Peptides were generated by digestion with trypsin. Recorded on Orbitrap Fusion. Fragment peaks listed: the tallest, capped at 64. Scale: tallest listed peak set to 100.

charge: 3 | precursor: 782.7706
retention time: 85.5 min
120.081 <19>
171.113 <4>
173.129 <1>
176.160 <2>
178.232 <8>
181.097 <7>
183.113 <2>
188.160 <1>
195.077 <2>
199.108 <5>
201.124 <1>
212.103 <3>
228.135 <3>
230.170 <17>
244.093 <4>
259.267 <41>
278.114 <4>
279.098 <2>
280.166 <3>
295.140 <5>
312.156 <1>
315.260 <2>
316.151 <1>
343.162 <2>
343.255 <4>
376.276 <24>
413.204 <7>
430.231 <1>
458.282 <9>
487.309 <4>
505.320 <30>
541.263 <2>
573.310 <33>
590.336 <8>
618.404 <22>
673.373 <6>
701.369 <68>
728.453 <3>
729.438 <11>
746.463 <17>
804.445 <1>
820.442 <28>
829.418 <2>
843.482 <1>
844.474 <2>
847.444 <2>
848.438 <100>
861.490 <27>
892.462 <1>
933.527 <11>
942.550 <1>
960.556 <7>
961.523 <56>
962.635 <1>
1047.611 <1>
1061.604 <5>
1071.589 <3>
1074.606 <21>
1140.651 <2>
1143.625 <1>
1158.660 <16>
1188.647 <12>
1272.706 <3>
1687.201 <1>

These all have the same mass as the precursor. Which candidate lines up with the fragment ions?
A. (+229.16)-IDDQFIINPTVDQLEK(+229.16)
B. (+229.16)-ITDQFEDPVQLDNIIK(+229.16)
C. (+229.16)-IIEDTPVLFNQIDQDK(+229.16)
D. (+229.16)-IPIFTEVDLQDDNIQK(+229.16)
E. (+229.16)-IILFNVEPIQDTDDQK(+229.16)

Answer: A
A count of matched b and y ions gives 17 for A, 2 for B, 2 for C, 3 for D and 2 for E.

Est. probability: 99%
Assignments: 848.438 is b5+ | 701.369 is b4+ | 961.523 is b6+ | 573.310 is b3+ | 505.320 is y2+ | 820.442 is a5+ | 861.490 is y5+ | 376.276 is y1+ | 618.404 is y3+ | 1074.606 is b7+ | 120.081 is F immonium | 746.463 is y4+ | 230.170 is whole tag | 1158.660 is y8+ | 1188.647 is b8+ | 933.527 is a6+ | 729.438 is y4-NH3+ | 458.282 is b2+ | 960.556 is y6+ | 413.204 is int(PTVD) | 181.097 is int(PT-H2O) | 673.373 is a4+ | 1061.604 is y7+ | 199.108 is int(PT) | 487.309 is y2-H2O+ | 171.113 is int(PT-CO) | 343.255 is b1+ | 244.093 is int(DQ) | 1272.706 is y9+ | 728.453 is y4-H2O+ | 228.135 is int(IN) | 212.103 is int(NP) | 315.260 is a1+ | 183.113 is int(TV-H2O) | 1140.651 is y8-H2O+ | 343.162 is int(VDQ) | 541.263 is int(PTVDQ) | 843.482 is y5-H2O+ | 316.151 is int(TVD) | 173.129 is int(TV-CO) | 201.124 is int(TV) | 942.550 is y6-H2O+